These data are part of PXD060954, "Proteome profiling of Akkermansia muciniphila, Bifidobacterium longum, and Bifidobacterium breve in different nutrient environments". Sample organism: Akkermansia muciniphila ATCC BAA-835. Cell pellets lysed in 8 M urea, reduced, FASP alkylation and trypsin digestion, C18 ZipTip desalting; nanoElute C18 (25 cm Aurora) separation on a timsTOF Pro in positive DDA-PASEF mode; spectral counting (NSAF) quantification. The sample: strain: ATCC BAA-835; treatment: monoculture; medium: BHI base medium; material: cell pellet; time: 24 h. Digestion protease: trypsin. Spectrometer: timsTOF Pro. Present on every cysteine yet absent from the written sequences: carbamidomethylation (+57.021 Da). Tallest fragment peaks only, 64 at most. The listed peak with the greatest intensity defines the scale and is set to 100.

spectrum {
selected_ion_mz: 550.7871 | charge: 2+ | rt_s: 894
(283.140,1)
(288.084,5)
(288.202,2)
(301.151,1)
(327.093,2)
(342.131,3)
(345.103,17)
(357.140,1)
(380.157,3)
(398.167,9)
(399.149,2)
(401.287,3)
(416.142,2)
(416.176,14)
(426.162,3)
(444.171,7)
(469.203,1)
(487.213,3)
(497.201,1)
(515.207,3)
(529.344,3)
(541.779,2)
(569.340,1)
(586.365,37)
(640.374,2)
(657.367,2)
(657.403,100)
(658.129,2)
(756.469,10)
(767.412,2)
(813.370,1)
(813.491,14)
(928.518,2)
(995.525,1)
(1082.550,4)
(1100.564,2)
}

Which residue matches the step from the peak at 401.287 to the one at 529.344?
The peaks are 128.057 apart, matching glutamine (Q) with residue mass 128.059.

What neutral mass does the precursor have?
The expression (m/z − 1.00728) × 2 evaluates to 1099.560 Da.

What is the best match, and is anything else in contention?
DGDGVAGQILR
Certainty: 99%

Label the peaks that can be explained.
b3 at 288.084, y2 at 288.202, b4-H2O at 327.093, b4 at 345.103, y3 at 401.287, a5 at 416.176, b5-H2O at 426.162, b5 at 444.171, a6 at 487.213, b6-H2O at 497.201, b6 at 515.207, y4 at 529.344, p-H2O^2 at 541.779, y5-NH3 at 569.340, y5 at 586.365, y6-NH3 at 640.374, y6 at 657.403, y7 at 756.469, b9 at 813.370, y8 at 813.491, y9 at 928.518, p at 1100.564

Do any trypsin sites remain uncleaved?
Zero.